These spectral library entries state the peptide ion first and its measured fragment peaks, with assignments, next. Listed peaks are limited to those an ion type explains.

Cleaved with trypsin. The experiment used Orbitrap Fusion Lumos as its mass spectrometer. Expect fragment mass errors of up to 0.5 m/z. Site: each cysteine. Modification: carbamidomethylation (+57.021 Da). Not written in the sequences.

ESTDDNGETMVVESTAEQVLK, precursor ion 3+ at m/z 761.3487
- ion 102.14: 13 [a(1)]
- ion 104.14: 43 [immonium M]
- ion 129.15: 22 [y(1)-H2O]
- ion 130.19: 25 [y(1)-NH3]
- ion 147.20: 41 [y(1)]
- ion 189.19: 17 [a(2)]
- ion 199.17: 32 [b(2)-H2O]
- ion 217.17: 38 [b(2)]
- ion 260.26: 29 [y(2)]
- ion 341.30: 21 [y(3)-H2O]
- ion 359.27: 22 [y(3)]
- ion 470.32: 18 [y(4)-NH3]
- ion 487.39: 38 [y(4)]
- ion 531.83: 16 [b(10)-H2O(2+)]
- ion 598.38: 16 [y(5)-H2O]
- ion 616.45: 52 [y(5)]
- ion 687.45: 66 [y(6)]
- ion 701.36: 17 [b(7)-H2O]
- ion 788.53: 49 [y(7)]
- ion 830.31: 14 [b(8)-H2O]
- ion 848.43: 17 [b(8)]
- ion 875.55: 100 [y(8)]
- ion 876.63: 18 [y(8) 13C]
- ion 931.37: 46 [b(9)-H2O]
- ion 949.41: 34 [b(9)]
- ion 986.55: 22 [y(9)-H2O]
- ion 1004.60: 100 [y(9)]
- ion 1062.39: 24 [b(10)-H2O]
- ion 1080.44: 24 [b(10)]
- ion 1103.66: 72 [y(10)]
- ion 1179.46: 14 [b(11)]
- ion 1202.66: 16 [y(11)]
Conf.: confident